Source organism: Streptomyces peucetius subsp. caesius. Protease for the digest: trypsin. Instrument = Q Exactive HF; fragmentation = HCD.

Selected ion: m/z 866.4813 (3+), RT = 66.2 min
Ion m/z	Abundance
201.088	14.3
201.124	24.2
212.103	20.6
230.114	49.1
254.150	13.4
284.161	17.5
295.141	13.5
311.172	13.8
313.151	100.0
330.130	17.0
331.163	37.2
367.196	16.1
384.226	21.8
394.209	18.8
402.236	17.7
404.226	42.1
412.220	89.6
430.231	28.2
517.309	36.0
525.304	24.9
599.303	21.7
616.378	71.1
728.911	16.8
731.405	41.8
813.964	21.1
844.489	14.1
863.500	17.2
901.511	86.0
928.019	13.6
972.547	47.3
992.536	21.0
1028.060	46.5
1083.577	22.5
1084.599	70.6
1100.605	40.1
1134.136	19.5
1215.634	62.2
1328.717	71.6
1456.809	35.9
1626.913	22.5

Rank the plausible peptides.
TGATVIAEEVGLKLDQAGLDVLGTAR
Match probability: 0.99
Could also be: none in contention

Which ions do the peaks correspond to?
internal AE: 201.088
internal TV: 201.124
b3-H2O: 212.103
b3: 230.114
b4-H2O: 313.151
internal AEE: 330.130
b4: 331.163
a5: 402.236
y4: 404.226
b5-H2O: 412.220
b5: 430.231
y5: 517.309
b6-H2O: 525.304
y6: 616.378
y14^2: 728.911
y7: 731.405
y16^2: 813.964
y8: 844.489
y17^2: 863.500
y9: 901.511
y18^2: 928.019
y10: 972.547
y19^2: 992.536
y20^2: 1028.060
y11-NH3: 1083.577
y21^2: 1084.599
y11: 1100.605
y22^2: 1134.136
y12: 1215.634
y13: 1328.717
y14: 1456.809
y16: 1626.913

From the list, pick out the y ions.
y4, y5, y6, y7, y8, y9, y10, y11, y12, y13, y14, y16, y17, y18, y19, y20, y21 and y22.

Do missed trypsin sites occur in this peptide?
1: after K13.

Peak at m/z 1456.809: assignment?
m/z 1456.809 is due to y14, that is, the last 14 residues (KLDQAGLDVLGTAR), charge 1+.

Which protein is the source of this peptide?
Chaperonin GroEL (groL, A0ABY6IDB0), residues 296 to 321.